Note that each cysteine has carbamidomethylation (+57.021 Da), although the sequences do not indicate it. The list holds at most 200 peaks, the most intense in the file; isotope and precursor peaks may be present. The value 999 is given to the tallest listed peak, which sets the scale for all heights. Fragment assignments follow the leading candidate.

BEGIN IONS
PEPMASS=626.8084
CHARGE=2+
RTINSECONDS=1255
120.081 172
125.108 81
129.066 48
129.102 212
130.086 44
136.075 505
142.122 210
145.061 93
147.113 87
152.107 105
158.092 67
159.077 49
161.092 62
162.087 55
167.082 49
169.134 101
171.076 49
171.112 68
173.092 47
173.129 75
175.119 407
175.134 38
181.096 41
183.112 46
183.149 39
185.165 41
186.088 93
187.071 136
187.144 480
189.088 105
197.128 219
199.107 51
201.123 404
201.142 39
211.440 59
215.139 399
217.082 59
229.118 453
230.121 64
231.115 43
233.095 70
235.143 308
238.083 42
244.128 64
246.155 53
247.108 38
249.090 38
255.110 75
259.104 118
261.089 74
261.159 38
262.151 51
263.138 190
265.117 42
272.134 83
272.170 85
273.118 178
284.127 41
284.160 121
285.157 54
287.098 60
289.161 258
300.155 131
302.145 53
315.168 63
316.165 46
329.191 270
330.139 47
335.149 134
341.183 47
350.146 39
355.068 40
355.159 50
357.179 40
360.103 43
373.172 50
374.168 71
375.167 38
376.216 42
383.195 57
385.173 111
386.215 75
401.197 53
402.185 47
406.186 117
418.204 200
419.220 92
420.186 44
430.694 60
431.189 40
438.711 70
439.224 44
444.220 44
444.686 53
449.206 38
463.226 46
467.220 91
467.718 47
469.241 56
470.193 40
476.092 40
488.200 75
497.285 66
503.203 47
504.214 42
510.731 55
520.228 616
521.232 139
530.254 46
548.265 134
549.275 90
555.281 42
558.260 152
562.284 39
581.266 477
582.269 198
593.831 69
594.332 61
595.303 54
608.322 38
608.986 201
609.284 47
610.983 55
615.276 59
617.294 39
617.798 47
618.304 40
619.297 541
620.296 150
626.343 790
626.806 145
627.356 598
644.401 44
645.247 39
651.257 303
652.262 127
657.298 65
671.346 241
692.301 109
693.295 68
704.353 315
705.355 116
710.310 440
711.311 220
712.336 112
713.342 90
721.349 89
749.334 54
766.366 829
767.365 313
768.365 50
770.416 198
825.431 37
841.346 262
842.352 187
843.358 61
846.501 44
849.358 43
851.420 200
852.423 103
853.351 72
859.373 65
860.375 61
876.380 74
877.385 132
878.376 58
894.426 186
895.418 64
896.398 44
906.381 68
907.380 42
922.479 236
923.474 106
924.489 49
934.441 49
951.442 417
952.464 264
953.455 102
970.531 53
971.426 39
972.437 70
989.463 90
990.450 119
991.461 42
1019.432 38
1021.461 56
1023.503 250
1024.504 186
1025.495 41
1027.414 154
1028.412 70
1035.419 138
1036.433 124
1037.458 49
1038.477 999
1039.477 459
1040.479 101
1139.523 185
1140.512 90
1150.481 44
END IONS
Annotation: [(175.119, "y1 +R"), (335.149, "y2 +C"), (406.186, "y3 +A"), (520.228, "y4 +N"), (619.297, "y5 +V"), (766.366, "y6 +F"), (894.426, "y7 +Q"), (951.442, "y8 +G"), (1038.477, "y9 +S"), (1139.523, "y10 +T"), (215.139, "b2 +LT"), (158.092, "y1-NH3"), (503.203, "y4-NH3"), (749.334, "y6-NH3"), (197.128, "b2-H2O"), (284.160, "b3-H2O"), (341.183, "b4-H2O"), (469.241, "b5-H2O"), (617.294, "b6-NH3"), (187.144, "a2"), (617.798, "prec-H2O++"), (626.806, "prec++"), (255.110, "int SGQ-H2O"), (273.118, "int SGQ"), (285.157, "int VNA"), (374.168, "int TSGQ"), (420.186, "int SGQF"), (120.081, "immonium F"), (375.167, "int TSGQ 13C"), (521.232, "y4 13C"), (618.304, "prec-H2O++ 13C"), (620.296, "y5 13C"), (767.365, "y6 13C"), (768.365, "y6 13C2"), (1039.477, "y9 13C"), (1040.479, "y9 13C2")]
Proposed peptide: LTSGQFVNACR 0.99
PTMs: only the fixed ones
Theoretical neutral mass: 1251.6030 Da
Precursor error: -0.6 ppm
Explained intensity: 31%

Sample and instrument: organism=Arabidopsis thaliana. Sample details: strain: Col-0; genotype: wild type; material: thylakoid stroma lamellae fraction. The protease used was trypsin. Instrument = Q Exactive; fragmentation = HCD.